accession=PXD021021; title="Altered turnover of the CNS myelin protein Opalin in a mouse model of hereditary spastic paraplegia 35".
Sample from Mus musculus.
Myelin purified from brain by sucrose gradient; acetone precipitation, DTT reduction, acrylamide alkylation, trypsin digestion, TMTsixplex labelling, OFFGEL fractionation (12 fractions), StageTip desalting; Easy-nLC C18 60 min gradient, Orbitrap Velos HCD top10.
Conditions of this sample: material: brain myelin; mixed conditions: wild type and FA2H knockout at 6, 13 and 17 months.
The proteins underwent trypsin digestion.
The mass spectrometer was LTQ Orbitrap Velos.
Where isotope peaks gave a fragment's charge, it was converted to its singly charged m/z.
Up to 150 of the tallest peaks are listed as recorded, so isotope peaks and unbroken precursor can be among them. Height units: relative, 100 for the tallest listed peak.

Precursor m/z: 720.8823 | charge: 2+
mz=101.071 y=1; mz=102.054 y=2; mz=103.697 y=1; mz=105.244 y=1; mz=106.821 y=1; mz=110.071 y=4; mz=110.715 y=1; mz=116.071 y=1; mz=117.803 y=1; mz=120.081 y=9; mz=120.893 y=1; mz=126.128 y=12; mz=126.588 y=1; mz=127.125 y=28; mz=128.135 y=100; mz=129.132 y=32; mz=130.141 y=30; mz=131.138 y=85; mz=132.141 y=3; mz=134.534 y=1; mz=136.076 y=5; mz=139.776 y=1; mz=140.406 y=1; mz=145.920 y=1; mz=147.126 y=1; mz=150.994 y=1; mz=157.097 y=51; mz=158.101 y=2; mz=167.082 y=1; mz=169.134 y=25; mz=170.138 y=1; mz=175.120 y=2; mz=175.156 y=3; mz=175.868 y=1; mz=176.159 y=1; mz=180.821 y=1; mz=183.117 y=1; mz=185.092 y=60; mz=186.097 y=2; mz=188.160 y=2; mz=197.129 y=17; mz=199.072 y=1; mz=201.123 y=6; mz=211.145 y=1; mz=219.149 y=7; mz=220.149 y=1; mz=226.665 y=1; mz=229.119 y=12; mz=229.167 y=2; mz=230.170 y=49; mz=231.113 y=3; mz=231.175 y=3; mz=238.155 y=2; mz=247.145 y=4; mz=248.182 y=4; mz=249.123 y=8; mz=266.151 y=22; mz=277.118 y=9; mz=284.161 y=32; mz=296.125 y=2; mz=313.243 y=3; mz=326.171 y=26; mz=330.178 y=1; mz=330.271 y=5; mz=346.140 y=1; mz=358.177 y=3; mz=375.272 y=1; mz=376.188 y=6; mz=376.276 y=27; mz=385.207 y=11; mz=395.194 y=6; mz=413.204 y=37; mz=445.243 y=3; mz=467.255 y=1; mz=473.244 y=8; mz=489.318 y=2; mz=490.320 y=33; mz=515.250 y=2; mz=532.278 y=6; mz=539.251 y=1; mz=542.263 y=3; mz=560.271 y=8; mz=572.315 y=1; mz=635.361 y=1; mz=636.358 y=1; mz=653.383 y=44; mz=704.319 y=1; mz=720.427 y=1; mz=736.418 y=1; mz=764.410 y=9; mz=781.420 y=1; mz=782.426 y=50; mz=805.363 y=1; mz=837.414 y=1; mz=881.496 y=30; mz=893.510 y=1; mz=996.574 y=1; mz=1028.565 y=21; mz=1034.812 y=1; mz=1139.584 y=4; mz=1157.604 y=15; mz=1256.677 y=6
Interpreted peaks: 376.276 [y1 +K(tmt)]; 490.320 [y2 +N]; 653.383 [y3 +Y]; 782.426 [y4 +E]; 881.496 [y5 +V]; 1028.565 [y6 +F]; 1157.604 [y7 +E]; 1256.677 [y8 +V]; 185.092 [b2 +SP]; 284.161 [b3 +V]; 413.204 [b4 +E]; 560.271 [b5 +F]; 636.358 [y3-17]; 764.410 [y4-18]; 167.082 [b2-18]; 266.151 [b3-18]; 395.194 [b4-18]; 542.263 [b5-18]; 157.097 [a2]; 385.207 [a4]; 532.278 [a5]; 169.134 [internal PV-28]; 197.129 [internal PV]; 201.123 [internal VE-28]; 219.149 [internal FV-28]; 229.119 [internal VE]; 247.145 [internal FV]; 249.123 [internal EF-28]; 277.118 [internal EF]; 326.171 [internal PVE]; 358.177 [internal VEF-18]; 376.188 [internal VEF]; 473.244 [internal PVEF]; 539.251 [internal FVEY]; 102.054 [E immonium]; 120.081 [F immonium]; 136.076 [Y immonium]; 230.170 [cleaved tag]; 126.128 [tag reporter]; 127.125 [tag reporter]; 128.135 [tag reporter]; 129.132 [tag reporter]; 130.141 [tag reporter]; 131.138 [tag reporter]; 132.141 [tag reporter isotope]; 158.101 [a2 isotope]; 170.138 [internal PV-28 isotope]; 186.097 [b2 isotope]; 231.175 [cleaved tag isotope]
Best hit: SPVEFVEYNK(tmt)
Match confidence: very high
Mods: a TMT 6/10/11-plex tag on K10
Chemical formula: C64[13C]4H102N13[15N]O20
Theoretical neutral mass: 1439.7499 Da
Mass error: +0.1 ppm
Intensity explained: 92%
Precursor neutral mass: 1439.750 Da